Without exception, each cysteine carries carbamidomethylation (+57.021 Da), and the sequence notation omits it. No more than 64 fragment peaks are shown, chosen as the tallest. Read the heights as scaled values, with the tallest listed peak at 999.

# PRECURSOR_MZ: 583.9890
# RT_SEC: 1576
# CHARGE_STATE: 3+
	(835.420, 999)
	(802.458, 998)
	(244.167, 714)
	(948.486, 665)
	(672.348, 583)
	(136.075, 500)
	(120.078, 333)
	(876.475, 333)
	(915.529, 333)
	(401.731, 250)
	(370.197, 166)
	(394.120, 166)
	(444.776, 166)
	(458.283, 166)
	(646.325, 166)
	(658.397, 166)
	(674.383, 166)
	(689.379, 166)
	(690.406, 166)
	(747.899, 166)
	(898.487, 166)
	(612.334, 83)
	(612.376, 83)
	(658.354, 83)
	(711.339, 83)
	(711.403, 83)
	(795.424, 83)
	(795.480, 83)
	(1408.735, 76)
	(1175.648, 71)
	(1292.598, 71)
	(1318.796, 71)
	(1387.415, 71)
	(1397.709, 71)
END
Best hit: LGRVTFQLYDDVVPK
ID confidence: strong, 90%
Calculated monoisotopic mass: 1748.9461 Da; Matched intensity: 67%; Cleavages seen: 4 of 14; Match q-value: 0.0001; Measured neutral mass: 1748.945 Da
Assignments:
  244.167 y2 +PK
  672.348 y6
  835.420 y7 +Y
  948.486 y8 +L
  802.458 b7
  401.731 b7^2
  915.529 b8 +L
  458.283 b8^2
  646.325 b11-17^2
  120.078 imm. F
  136.075 imm. Y

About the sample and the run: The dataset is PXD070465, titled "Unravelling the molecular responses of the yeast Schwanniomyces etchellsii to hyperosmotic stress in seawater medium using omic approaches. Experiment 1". The proteins had been digested by trypsin. The spectra were recorded on TripleTOF 6600+.